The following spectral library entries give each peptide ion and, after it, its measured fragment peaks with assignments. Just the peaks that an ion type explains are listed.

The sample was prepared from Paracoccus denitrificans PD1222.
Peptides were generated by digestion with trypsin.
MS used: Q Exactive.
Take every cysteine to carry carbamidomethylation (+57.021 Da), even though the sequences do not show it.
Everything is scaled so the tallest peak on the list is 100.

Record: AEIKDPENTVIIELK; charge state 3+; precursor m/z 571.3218
129.103 <83> <y1-18>, 130.086 <11> <y1-17>, 147.113 <26> <y1>, 173.092 <98> <a2>,
173.128 <13> <internal-TV-28>, 185.165 <9> <internal-VI-28>, 188.103 <5> <internal-NT-28>, 198.088 <7> <internal-NT-18>,
199.108 <5> <internal-PE-28>, 199.181 <14> <internal-II-28>, 201.087 <89> <b2>, 201.123 <5> <internal-TV>,
213.087 <4> <internal-DP>, 213.160 <9> <internal-VI>, 215.139 <9> <internal-EI-28>, 216.098 <7> <internal-NT>,
227.103 <10> <internal-PE>, 227.175 <19> <internal-II>, 242.186 <26> <y2-18>, 243.134 <18> <internal-EI>,
244.129 <10> <internal-KD>, 260.197 <62> <y2>, 308.208 <4> <y5(2+)>, 314.171 <8> <b3>,
315.168 <4> <internal-NTV>, 341.145 <7> <internal-PEN>, 342.129 <6> <internal-DPE>, 356.218 <35> <internal-IIE>,
357.215 <23> <internal-IKD>, 371.229 <30> <y3-18>, 389.240 <27> <y3>, 449.220 <3> <b8(2+)>,
455.286 <9> <internal-VIIE>, 456.174 <5> <internal-DPEN>, 469.303 <5> <internal-IIEL>, 470.226 <7> <internal-KDPE>,
486.257 <4> <internal-EIKD>, 490.737 <10> <b9-18(2+)>, 499.744 <8> <b9(2+)>, 502.324 <53> <y4>,
539.283 <7> <b5-18>, 557.293 <36> <b5>, 615.408 <100> <y5>, 654.347 <7> <b6>,
691.387 <4> <y12-17(2+)>, 699.898 <4> <y12(2+)>, 700.397 <5> <y12(2+) 13C>, 714.477 <35> <y6>,
756.438 <3> <y13(2+)>, 783.388 <23> <b7>, 815.524 <15> <y7>, 880.413 <4> <b8-17>,
897.434 <13> <b8>, 911.558 <4> <y8-18>, 929.569 <9> <y8>, 980.470 <12> <b9-18>,
998.480 <10> <b9>, 1137.651 <5> <y10-18>, 1138.640 <6> <y10-17>, 1155.664 <11> <y10>,
1270.690 <6> <y11>
Confidence in the match: 99%

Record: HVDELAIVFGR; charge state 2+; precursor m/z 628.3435
102.056 <4> <immonium E>, 110.072 <100> <immonium H>, 120.081 <5> <immonium F>, 157.133 <2> <internal-LA-28>,
158.093 <3> <y1-17>, 175.119 <10> <y1>, 185.129 <2> <internal-LA>, 209.140 <96> <a2>,
232.140 <5> <y2>, 237.135 <62> <b2>, 334.151 <9> <b3-18>, 344.145 <1> <internal-VDE>,
352.162 <7> <b3>, 362.182 <4> <y3-17>, 379.209 <4> <y3>, 429.199 <3> <internal-DELA>,
453.209 <1> <a4>, 478.278 <6> <y4>, 481.205 <7> <b4>, 591.364 <6> <y5>,
594.290 <3> <b5>, 619.333 <3> <parent-18(2+)>, 662.400 <14> <y6>, 665.327 <5> <b6>,
775.485 <10> <y7>, 778.407 <3> <b7>, 904.526 <13> <y8>, 1019.553 <72> <y9>,
1118.621 <27> <y10>
Confidence in the match: 99%

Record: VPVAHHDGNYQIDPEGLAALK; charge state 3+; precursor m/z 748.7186
169.134 <21> <a2>, 187.072 <6> <internal-EG>, 197.129 <26> <b2>, 201.124 <2> <internal-ID-28>,
214.155 <6> <internal-QI-28>, 227.103 <6> <internal-PE>, 229.119 <5> <internal-ID>, 242.150 <5> <internal-QI>,
260.197 <7> <y2>, 268.165 <4> <internal-PVA>, 284.124 <9> <internal-PEG>, 292.129 <5> <internal-YQ>,
296.197 <6> <b3>, 331.234 <7> <y3>, 357.175 <4> <internal-QID>, 367.233 <4> <b4>,
397.209 <5> <internal-PEGL>, 399.740 <21> <y8(2+)>, 402.270 <11> <y4>, 457.252 <4> <y9(2+)>,
464.226 <14> <b9(2+)>, 468.245 <5> <internal-PEGLA>, 504.293 <7> <b5>, 539.285 <7> <internal-PEGLAA>,
542.286 <2> <internal-PVAHH>, 545.758 <18> <b10(2+)>, 572.378 <16> <y6>, 609.787 <30> <b11(2+)>,
641.352 <4> <b6>, 701.419 <6> <y7>, 723.839 <9> <b13(2+)>, 756.385 <7> <b7>,
798.473 <100> <y8>, 828.375 <6> <b15-17(2+)>, 913.502 <46> <y9>, 927.443 <14> <b9>,
1026.583 <24> <y10>, 1073.041 <2> <y20(2+)>, 1090.505 <18> <b10>, 1137.621 <5> <y11-17>,
1218.565 <7> <b11>, 1446.677 <6> <b13>
Confidence in the match: 99%

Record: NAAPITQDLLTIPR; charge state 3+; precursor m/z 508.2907
112.088 <13> <immonium R-17>, 158.093 <43> <a2>, 169.098 <41> <internal-AP>, 175.120 <87> <y1>,
186.087 <44> <b2>, 255.146 <58> <y2-17>, 257.124 <18> <b3>, 272.172 <43> <y2>,
312.194 <16> <internal-PIT>, 385.256 <15> <y3>, 486.307 <100> <y4>, 555.281 <42> <internal-PITQD>,
599.385 <85> <y5>, 827.504 <19> <y7>
Confidence in the match: 99%